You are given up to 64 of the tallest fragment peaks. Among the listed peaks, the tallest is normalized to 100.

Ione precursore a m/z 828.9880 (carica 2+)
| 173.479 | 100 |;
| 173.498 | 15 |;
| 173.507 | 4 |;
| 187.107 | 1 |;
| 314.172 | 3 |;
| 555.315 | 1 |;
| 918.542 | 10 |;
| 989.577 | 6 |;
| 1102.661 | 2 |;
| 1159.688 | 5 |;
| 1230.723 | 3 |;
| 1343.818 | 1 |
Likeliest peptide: DVVLAGLAPSLAVYLR
Certainty: 90%
Monoisotopic mass: 1655.9610 Da
Matched intensity: 21%
Backbone bonds with an ion: 6 of 15
Identified fragments: 187.107 a2, 314.172 b3, 555.315 b6, 918.542 y8, 989.577 y9, 1102.661 y10, 1159.688 y11, 1230.723 y12, 1343.818 y13

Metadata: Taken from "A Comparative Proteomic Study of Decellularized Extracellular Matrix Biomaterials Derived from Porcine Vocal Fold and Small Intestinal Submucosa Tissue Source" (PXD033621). The biological source of the sample is Sus scrofa. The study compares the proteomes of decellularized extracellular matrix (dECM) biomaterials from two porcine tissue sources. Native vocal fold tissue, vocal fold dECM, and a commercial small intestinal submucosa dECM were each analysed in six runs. Conditions of this sample: material: vocal fold; treatment: decellularized. Protease for the digest: trypsin. Acquisition was done on Orbitrap Fusion.